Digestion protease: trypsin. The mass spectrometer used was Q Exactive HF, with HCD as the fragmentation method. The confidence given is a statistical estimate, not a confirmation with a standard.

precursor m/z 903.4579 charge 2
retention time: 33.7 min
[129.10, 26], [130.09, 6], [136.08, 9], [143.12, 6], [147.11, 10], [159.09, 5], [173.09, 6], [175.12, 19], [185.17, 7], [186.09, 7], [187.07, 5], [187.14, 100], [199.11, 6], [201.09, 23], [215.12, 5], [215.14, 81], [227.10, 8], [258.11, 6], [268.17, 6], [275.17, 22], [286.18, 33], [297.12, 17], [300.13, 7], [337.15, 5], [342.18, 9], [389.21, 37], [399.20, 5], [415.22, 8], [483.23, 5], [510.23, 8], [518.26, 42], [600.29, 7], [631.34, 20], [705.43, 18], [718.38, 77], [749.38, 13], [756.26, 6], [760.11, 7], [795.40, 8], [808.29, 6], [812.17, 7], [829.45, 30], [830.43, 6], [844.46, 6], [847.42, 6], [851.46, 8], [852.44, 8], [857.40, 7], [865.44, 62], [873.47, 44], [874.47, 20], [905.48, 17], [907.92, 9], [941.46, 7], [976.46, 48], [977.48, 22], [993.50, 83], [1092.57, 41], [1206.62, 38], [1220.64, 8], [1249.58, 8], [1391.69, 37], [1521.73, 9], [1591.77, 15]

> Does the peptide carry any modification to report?
No, nothing to report.

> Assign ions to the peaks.
129.10 y1-H2O
130.09 y1-NH3
147.11 y1
173.09 internal AE-CO
186.09 internal GQ
187.07 internal EG
187.14 a2
201.09 internal AE
215.14 b2
258.11 internal AEG
268.17 b3-H2O
275.17 y3
286.18 b3
300.13 internal GQN
342.18 internal QNV
389.21 y4
399.20 internal GQNV
415.22 b4
518.26 y5
600.29 b6
631.34 y6
718.38 y7
795.40 b8-H2O
865.44 y8
941.46 b9
976.46 y9-NH3
993.50 y9
1092.57 y10
1206.62 y11
1391.69 y13
1591.77 y15

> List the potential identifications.
TLAEGQNVQFSIENGAK - 0.99

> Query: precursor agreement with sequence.
Calculated m/z 903.4550 implies an error of +3.2 ppm.

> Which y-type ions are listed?
y1, y3, y4, y5, y6, y7, y8, y9, y10, y11, y13 and y15.

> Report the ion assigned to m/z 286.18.
Ion b3 is the peak at m/z 286.18: the first 3 residues (TLA), charge 1+.

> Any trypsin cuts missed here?
There are none.